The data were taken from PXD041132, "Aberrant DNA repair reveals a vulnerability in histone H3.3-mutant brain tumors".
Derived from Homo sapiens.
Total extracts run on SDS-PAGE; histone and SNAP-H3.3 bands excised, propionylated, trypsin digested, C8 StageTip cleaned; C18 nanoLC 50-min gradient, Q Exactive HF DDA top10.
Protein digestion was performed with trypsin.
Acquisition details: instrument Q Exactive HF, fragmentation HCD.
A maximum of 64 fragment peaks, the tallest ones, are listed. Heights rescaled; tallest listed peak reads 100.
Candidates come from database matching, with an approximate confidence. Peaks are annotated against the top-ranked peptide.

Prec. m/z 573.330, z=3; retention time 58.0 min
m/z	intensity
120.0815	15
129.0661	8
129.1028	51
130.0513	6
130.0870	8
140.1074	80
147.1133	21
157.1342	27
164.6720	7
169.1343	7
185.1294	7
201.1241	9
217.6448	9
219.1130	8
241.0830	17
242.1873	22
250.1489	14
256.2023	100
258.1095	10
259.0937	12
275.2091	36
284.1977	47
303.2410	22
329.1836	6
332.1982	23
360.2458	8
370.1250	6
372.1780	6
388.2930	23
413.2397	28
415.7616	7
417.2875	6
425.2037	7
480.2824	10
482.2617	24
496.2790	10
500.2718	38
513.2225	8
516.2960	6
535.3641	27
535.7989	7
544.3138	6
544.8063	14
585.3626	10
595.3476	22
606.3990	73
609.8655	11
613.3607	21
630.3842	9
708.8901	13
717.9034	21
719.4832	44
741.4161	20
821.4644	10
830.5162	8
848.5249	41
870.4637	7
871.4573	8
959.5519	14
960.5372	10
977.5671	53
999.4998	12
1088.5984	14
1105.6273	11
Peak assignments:
| m/z | ion |
|---|---|
| 147.1133 | y1 +K |
| 275.2091 | y2 +K |
| 388.2930 | y3 +L |
| 535.3641 | y4 +F |
| 606.3990 | y5 +A |
| 719.4832 | y6 +I |
| 360.2458 | y6 2+ |
| 848.5249 | y7 +E |
| 977.5671 | y8 +E |
| 1105.6273 | y9 +Q |
| 609.8655 | y10 2+ +L |
| 717.9034 | y12 2+ +ES |
| 185.1294 | b1 +[Propionyl]-K |
| 284.1977 | b2 +V |
| 413.2397 | b3 +E |
| 500.2718 | b4 +S |
| 613.3607 | b5 +L |
| 741.4161 | b6 +Q |
| 870.4637 | b7 +E |
| 999.4998 | b8 +E |
| 129.1028 | y1-H2O |
| 130.0870 | y1-NH3 |
| 830.5162 | y7-H2O |
| 415.7616 | y7-H2O 2+ |
| 959.5519 | y8-H2O |
| 960.5372 | y8-NH3 |
| 480.2824 | y8-H2O 2+ |
| 1088.5984 | y9-NH3 |
| 544.3138 | y9-H2O 2+ |
| 544.8063 | y9-NH3 2+ |
| 708.8901 | y12-H2O 2+ |
| 482.2617 | b4-H2O |
| 595.3476 | b5-H2O |
| 157.1342 | a1 |
| 256.2023 | a2 |
| 585.3626 | a5 |
| 201.1241 | internal-SL |
| 219.1130 | internal-AF |
| 241.0830 | internal-EE-H2O |
| 242.1873 | internal-LK |
| 258.1095 | internal-QE |
| 259.0937 | internal-EE |
| 329.1836 | internal-SLQ |
| 332.1982 | internal-IAF |
| 372.1780 | internal-EEI |
| 120.0815 | F immonium |
First choice: [Propionyl]-KVESLQEEIAFLKK
Confidence: 0.85
Runners-up: none in contention
Modifications: propionylation on the N-terminus; Protein's organism: Homo sapiens